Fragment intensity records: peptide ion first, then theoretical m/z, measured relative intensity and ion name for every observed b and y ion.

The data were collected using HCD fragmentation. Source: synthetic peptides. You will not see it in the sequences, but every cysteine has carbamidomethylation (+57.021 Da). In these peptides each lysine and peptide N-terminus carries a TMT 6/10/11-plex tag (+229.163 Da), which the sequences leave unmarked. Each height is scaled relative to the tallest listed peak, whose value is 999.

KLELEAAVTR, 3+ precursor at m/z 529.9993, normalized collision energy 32
175.119	519	y1
276.167	30	y2
294.218	220	b1^2
350.760	200	b2^2
375.235	30	y3
415.281	649	b3^2
446.272	80	y4
471.823	220	b4^2
517.309	310	y5
536.344	539	b5^2
571.863	509	b6^2
587.428	20	b1
607.381	999	b7^2
646.352	160	y6
656.916	480	b8^2
707.440	250	b9^2
759.436	250	y7
829.555	20	b3
888.479	110	y8
1001.563	130	y9
1071.681	10	b5
1213.756	30	b7

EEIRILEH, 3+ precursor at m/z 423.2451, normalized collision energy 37
156.077	999	y1
285.119	50	y2
359.213	210	b1
379.224	440	b4^2
390.740	60	y6^2
398.203	50	y3
435.766	160	b5^2
488.255	400	b2
492.308	150	b6^2
511.287	40	y4
556.829	160	b7^2
601.339	110	b3
909.515	20	y7

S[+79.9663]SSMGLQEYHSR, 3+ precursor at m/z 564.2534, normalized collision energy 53
175.119	999	y1
200.109	170	y3^2
262.151	619	y2
397.169	250	b1
399.210	270	y3
484.201	20	b2
562.273	220	y4
571.233	140	b3
691.316	70	y5
759.295	100	b5
819.374	50	y6

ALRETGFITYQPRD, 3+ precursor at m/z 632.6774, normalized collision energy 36
285.700	312	b3^2
301.207	62	b1
350.221	187	b4^2
387.199	500	y3
414.291	125	b2
429.256	125	b6^2
502.790	437	b7^2
515.257	250	y4
559.332	375	b8^2
609.856	999	b9^2
678.321	437	y5
691.388	437	b10^2
755.417	687	b11^2
779.368	999	y6
892.452	375	y7
1004.573	125	b7
1039.521	125	y8
1096.542	125	y9
1197.590	125	y10

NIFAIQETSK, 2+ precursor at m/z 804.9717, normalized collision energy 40
344.213	999	b1
376.276	210	y1
457.297	500	b2
463.308	200	y2
564.355	230	y3
604.366	500	b3
675.403	490	b4
693.398	120	y4
788.487	140	b5
821.457	120	y5
916.545	70	b6
934.541	70	y6
1005.578	50	y7
1045.588	30	b7
1146.636	10	b8
1152.646	40	y8

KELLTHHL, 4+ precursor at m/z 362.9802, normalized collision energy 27
132.102	40	y1
203.614	20	y3^2
254.137	50	y4^2
269.161	310	y2
294.218	110	b1^2
310.679	10	y5^2
358.739	969	b2^2
367.221	20	y6^2
406.220	110	y3
415.281	999	b3^2
439.940	20	b7^3
471.823	160	b4^2
507.267	180	y4
522.347	60	b5^2
590.876	100	b6^2
620.352	30	y5
1043.687	10	b5

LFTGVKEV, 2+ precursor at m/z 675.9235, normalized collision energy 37
343.254	999	b1
490.323	450	b2
552.863	270	b6^2
591.370	260	b3
604.387	490	y3
617.384	460	b7^2
648.392	230	b4
703.455	130	y4
747.460	320	b5
760.477	350	y5
861.524	380	y6
1008.593	579	y7

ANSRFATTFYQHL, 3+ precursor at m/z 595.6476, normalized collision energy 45
132.102	46	y1
269.161	922	y2
301.207	338	b1
329.695	384	b4^2
415.250	369	b2
438.748	77	b6^2
489.272	292	b7^2
502.282	200	b3
539.796	999	b8^2
560.283	31	y4
613.330	676	b9^2
658.383	61	b4
694.862	123	b10^2
758.891	31	b11^2
977.537	46	b7
1078.584	138	b8
1225.653	108	b9

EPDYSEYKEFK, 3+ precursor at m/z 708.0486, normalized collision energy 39
359.213	999	b1
376.276	350	y1
456.266	40	b2
505.326	80	y4^2
523.344	270	y2
571.292	490	b3
586.858	250	y5^2
651.379	80	y6^2
652.387	220	y3
694.895	90	y7^2
734.356	70	b4
735.879	60	b8^2
776.427	300	y8^2
800.401	100	b9^2
821.388	40	b5
833.940	50	y9^2
873.935	40	b10^2
882.466	639	y10^2
950.430	130	b6
1009.645	50	y4

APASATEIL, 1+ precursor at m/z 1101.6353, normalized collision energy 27
301.207	509	b1
398.260	40	b2
469.297	200	b3
556.329	220	b4
627.366	310	b5
728.414	290	b6
801.435	589	y8
857.457	839	b7
970.541	999	b8